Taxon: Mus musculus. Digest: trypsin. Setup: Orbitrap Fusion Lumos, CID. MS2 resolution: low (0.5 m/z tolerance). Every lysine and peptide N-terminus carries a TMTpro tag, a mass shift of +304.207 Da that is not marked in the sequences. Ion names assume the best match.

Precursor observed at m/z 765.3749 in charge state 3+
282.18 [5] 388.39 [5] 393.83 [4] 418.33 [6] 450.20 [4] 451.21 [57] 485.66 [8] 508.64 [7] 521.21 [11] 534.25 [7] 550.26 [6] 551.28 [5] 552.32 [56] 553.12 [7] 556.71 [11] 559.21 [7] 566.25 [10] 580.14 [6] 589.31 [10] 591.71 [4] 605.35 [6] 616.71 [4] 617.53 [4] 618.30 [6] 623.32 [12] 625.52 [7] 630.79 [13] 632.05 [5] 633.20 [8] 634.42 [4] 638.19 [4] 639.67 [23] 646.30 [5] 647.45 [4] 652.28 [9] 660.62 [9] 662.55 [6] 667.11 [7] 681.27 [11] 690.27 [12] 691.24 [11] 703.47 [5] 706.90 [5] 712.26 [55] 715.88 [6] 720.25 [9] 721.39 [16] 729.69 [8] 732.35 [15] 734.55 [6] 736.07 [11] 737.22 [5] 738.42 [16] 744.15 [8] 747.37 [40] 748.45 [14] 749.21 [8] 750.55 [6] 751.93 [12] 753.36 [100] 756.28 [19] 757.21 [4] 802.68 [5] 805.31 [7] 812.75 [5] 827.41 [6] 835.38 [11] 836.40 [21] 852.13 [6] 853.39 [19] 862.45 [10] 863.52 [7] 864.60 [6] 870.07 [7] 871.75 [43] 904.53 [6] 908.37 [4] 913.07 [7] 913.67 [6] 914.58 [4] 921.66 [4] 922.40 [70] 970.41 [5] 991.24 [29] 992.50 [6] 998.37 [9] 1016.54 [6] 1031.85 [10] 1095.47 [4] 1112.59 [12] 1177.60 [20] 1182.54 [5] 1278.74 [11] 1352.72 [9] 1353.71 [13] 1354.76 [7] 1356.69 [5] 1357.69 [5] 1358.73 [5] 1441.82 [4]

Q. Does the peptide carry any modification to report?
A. No modification to report.

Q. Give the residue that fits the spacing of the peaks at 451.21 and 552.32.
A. Peak-to-peak difference 101.11; matches threonine (T), residue mass 101.05.

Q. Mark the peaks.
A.
* 451.21 = y1 +K
* 552.32 = y2 +T
* 623.32 = y3 +A
* 738.42 = y4 +D
* 853.39 = y5 +D
* 1016.54 = y6 +Y
* 559.21 = y7²⁺ +T
* 652.28 = y8²⁺ +W
* 690.27 = b4
* 805.31 = b5 +D
* 862.45 = b6 +G
* 1177.60 = b8 +EW
* 589.31 = b8²⁺
* 639.67 = b9²⁺ +T
* 871.75 = b13²⁺
* 922.40 = b14²⁺ +T
* 605.35 = y3-H2O
* 835.38 = y5-H2O
* 998.37 = y6-H2O
* 630.79 = b9-H2O²⁺
* 712.26 = b10-H2O²⁺
* 721.39 = b10²⁺ or y4-NH3
* 836.40 = b12²⁺ or y5-NH3
* 553.12 = y2 13C

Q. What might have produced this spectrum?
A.
1. DNGVDGEWTYDDATK, near certain